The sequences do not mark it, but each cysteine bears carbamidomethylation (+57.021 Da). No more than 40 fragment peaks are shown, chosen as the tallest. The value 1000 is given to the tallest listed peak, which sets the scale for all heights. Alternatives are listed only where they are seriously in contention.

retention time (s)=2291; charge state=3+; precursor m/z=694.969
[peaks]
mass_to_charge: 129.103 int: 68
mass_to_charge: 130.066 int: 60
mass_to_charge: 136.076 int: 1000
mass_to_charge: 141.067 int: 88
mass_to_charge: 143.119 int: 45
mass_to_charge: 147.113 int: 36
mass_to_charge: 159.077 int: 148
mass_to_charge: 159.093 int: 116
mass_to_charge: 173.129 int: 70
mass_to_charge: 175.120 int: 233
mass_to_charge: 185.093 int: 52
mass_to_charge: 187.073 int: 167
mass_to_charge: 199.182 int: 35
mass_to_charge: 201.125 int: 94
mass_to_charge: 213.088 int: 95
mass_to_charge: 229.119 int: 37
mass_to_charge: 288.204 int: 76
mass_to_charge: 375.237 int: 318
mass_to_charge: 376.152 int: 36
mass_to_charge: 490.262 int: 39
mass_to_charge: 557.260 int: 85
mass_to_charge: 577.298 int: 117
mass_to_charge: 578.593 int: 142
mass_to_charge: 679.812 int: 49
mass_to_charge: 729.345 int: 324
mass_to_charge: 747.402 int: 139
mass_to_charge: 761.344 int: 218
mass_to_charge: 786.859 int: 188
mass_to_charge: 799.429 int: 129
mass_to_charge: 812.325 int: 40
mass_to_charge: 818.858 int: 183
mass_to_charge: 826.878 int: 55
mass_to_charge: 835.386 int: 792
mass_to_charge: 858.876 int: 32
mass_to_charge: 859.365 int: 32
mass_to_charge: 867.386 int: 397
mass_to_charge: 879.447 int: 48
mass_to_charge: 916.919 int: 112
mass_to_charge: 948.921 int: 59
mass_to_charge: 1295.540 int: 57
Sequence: not identified
Neutral mass: 2081.885 Da

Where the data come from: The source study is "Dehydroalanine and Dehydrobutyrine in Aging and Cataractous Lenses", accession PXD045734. This one is from Homo sapiens. Sample details: material: lens fiber cells; extract: urea-insoluble fraction. Proteins were proteolysed with trypsin. The fragmentation method was HCD, and the measurements were made on Q Exactive.